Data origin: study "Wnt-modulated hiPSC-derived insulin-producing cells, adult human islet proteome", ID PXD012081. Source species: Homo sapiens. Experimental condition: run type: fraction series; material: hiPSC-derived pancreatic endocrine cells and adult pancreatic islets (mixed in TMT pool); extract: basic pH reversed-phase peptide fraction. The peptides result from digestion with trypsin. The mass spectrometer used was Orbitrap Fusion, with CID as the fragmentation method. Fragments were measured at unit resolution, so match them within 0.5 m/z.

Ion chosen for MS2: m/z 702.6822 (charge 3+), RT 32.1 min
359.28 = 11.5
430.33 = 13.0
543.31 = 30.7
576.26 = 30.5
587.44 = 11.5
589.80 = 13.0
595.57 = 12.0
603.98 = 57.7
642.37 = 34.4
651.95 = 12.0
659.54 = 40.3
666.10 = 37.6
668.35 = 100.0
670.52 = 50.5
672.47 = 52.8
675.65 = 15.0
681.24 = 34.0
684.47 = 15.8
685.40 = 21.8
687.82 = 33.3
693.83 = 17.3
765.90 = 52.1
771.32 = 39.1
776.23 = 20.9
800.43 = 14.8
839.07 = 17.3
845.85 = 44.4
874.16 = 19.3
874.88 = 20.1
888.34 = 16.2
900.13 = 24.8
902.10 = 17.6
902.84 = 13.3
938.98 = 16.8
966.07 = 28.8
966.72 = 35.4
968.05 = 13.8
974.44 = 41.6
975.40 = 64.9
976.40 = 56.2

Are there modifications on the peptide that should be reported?
Yes (a TMT 6/10/11-plex tag on the N-terminus, carbamidomethylation on C7 and carbamidomethylation on C12).

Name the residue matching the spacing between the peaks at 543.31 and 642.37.
The interval measures 99.06 and matches valine (V), residue mass 99.07.

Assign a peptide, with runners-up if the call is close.
(tmt)-EALVEEC(cam)NRAEC(cam)LQR
Probability: 0.99

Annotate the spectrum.
576.26 y4, 776.23 y6, 603.98 y9^2, 668.35 y10^2, 839.07 y13^2, 874.88 y14^2, 359.28 b1, 430.33 b2, 543.31 b3, 642.37 b4, 771.32 b5, 666.10 b9^2, 765.90 b11^2, 845.85 b12^2, 902.84 b13^2, 966.72 b14^2